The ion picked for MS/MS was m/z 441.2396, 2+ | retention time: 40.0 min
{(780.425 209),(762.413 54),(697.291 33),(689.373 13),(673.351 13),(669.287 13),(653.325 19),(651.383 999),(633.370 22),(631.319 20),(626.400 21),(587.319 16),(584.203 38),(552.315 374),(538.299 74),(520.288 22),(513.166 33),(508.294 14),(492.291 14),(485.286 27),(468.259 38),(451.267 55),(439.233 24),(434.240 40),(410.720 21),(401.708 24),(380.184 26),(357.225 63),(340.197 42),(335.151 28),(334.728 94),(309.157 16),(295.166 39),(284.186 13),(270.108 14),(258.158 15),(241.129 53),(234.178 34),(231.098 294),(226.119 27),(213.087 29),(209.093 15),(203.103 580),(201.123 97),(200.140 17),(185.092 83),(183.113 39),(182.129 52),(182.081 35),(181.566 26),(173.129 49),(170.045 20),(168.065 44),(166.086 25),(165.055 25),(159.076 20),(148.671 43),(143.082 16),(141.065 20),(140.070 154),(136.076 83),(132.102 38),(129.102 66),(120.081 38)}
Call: TEVTRYL
P(correct): 0.99
Also possible: none found
Modified residues: none | Error: -0.9 ppm | Intensity explained: 68%
Explained peaks: y1 132.10, y2 295.17, y3 451.27, y4 552.32, y5 651.38, y6 780.43, b2 231.10, b5 587.32, y3-NH3 434.24, y5-H2O 633.37, y6-H2O 762.41, b2-H2O 213.09, a2 203.10, internal VT-CO 173.13, internal VT-H2O 183.11, internal VT 201.12, internal TR 258.16, internal VTR 357.23, internal VTRY 520.29, imm Y 136.08

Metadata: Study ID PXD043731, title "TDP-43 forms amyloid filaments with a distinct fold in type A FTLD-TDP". Organism of origin: Homo sapiens. Proteolytic enzyme: chymotrypsin. The fragmentation method was HCD, and the measurements were made on Orbitrap Eclipse.